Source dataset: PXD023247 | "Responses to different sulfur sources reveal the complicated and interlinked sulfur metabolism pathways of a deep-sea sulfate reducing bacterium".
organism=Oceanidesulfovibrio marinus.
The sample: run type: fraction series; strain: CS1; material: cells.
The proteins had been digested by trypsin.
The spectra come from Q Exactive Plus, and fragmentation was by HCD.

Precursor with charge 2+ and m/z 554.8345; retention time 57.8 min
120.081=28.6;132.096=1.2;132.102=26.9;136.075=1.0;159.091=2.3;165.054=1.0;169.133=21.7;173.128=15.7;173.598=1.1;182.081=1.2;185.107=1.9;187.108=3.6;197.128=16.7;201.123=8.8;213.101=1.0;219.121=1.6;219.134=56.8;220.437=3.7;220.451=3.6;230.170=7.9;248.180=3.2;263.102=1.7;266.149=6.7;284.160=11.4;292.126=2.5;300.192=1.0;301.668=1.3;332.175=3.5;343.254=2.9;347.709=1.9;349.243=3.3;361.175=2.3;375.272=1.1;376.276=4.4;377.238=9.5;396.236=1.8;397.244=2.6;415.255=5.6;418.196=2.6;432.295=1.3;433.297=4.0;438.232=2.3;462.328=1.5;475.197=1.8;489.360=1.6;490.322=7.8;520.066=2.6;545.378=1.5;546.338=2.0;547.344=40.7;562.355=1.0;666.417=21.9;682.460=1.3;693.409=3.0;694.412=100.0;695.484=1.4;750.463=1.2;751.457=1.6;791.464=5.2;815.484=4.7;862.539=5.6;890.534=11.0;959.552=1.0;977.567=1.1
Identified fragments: 694.412 b4; 219.134 y2; 547.344 b3; 120.081 imm. F; 132.102 y1; 666.417 a4; 169.133 internal PV-CO; 197.128 internal PV; 284.160 internal PVS; 890.534 b6; 377.238 b1; 201.123 y2-H2O; 230.170 intact tag; 490.322 b2; 266.149 internal PVS-H2O; 862.539 a6; 415.255 y4; 791.464 b5; 187.108 internal VS; 349.243 a1; 397.244 y4-H2O; 462.328 a2; 977.567 b7; 300.192 y3-H2O; 959.552 b7-H2O
First choice: (tmt)-FLGFPVSL
Estimated confidence: 99%
PTMs: a TMT 6/10/11-plex tag on the N-terminus; Molecular formula: C53[13C]4H86N9[15N]O12; Error: +1.2 ppm; Bonds covered: 7 of 7; Protein match: MinD/ParA family protein (DQK91_20840, A0A6P1ZDY4); Precursor neutral mass: 1107.654 Da; Residues whose order the peaks leave open: none